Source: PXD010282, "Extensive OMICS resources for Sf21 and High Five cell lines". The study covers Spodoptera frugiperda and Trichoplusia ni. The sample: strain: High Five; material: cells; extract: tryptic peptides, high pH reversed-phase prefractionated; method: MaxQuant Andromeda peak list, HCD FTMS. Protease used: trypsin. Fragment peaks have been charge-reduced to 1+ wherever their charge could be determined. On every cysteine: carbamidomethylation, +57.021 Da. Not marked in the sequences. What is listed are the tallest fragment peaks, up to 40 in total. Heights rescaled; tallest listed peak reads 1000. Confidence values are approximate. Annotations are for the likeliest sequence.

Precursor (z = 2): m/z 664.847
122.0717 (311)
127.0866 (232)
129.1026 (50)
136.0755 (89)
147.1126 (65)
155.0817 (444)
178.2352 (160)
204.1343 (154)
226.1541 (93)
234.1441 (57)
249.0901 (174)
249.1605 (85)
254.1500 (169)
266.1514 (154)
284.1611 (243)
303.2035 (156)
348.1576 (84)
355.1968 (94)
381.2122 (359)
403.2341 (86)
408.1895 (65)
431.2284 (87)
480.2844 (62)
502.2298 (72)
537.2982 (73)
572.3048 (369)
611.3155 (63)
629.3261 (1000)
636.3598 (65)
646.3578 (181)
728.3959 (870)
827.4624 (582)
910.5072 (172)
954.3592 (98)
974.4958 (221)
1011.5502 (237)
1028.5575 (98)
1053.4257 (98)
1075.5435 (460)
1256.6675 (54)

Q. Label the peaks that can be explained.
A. y1 +K (147.1126) | y2 +G (204.1343) | y3 +V (303.2035) | y6 +PGD (572.3048) | y7 +G (629.3261) | y8 +V (728.3959) | y9 +V (827.4624) | y10 +M[Oxidation] (974.4958) | y11 +T (1075.5435) | b2 +GP (155.0817) | b3 +V (254.1500) | b4 +T (355.1968) | b5 +M[Oxidation] (502.2298) | y1-H2O (129.1026) | y7-H2O (611.3155) | y11-CH4SO (1011.5502) | a2 (127.0866) | a3 (226.1541) | int. TM[Oxidation] (249.0901) | int. VTM[Oxidation] (348.1576)

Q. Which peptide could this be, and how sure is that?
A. GPVTM[Oxidation]VVGPGDVGK
Match probability: 99%

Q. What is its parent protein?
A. Protein CLP1 homolog (LOC118275406, A0A2H1V530, Spodoptera frugiperda), residues 109 to 122 (shared; other genes: 1).

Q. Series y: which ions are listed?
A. y1, y2, y3, y6, y7, y8, y9, y10 and y11.

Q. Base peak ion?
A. The ion observed at m/z 629.3261 is y7. It represents the last 7 residues (GPGDVGK), charge 1+.

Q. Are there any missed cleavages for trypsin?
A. None.